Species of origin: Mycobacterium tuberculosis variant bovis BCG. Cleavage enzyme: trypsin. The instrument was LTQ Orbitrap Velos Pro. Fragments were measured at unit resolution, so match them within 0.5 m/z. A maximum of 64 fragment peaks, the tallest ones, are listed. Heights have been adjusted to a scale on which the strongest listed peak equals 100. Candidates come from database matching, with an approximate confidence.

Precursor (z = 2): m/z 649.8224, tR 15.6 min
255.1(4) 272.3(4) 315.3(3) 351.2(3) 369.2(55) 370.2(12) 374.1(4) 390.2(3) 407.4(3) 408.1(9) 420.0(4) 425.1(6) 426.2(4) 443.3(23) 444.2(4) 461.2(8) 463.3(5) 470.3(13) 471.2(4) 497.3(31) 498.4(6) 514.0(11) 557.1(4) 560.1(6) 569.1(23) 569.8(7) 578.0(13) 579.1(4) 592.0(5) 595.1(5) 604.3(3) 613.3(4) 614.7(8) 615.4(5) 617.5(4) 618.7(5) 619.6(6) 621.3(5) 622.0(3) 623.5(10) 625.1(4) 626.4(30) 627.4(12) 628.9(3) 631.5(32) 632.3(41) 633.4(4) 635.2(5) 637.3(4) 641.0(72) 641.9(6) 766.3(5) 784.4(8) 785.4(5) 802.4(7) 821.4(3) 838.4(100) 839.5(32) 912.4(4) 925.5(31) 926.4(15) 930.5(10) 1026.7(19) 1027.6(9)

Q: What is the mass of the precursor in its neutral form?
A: 1297.630 Da, where the mass equals 2 times (m/z − 1.00728).

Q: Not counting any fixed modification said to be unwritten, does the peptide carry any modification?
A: No reportable modification.

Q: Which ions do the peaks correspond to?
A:
- 272.3: y2 +PR
- 369.2: y3 +P
- 497.3: y4 +K
- 626.4: y5 +E
- 838.4: y7 +PD
- 925.5: y8 +S
- 463.3: y8 2+
- 1026.7: y9 +T
- 514.0: y9 2+
- 578.0: y10 2+ +Q
- 621.3: y11 2+ +S
- 374.1: b4
- 461.2: b5 +S
- 802.4: b8 +PDE
- 930.5: b9 +K
- 351.2: y3-H2O
- 821.4: y7-NH3
- 443.3: b5-H2O
- 784.4: b8-H2O
- 912.4: b9-H2O
- 641.0: parent-H2O 2+
- 370.2: y3 M+1
- 498.4: y4 M+1
- 627.4: y5 M+1
- 839.5: y7 M+1
- 926.4: y8 M+1
- 1027.6: y9 M+1

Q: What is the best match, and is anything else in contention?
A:
#1 GSQTSPDEKPPR	0.99

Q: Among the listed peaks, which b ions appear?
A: b4, b5, b8 and b9.

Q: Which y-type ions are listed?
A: y2, y3, y4, y5, y7, y8, y9, y10 and y11.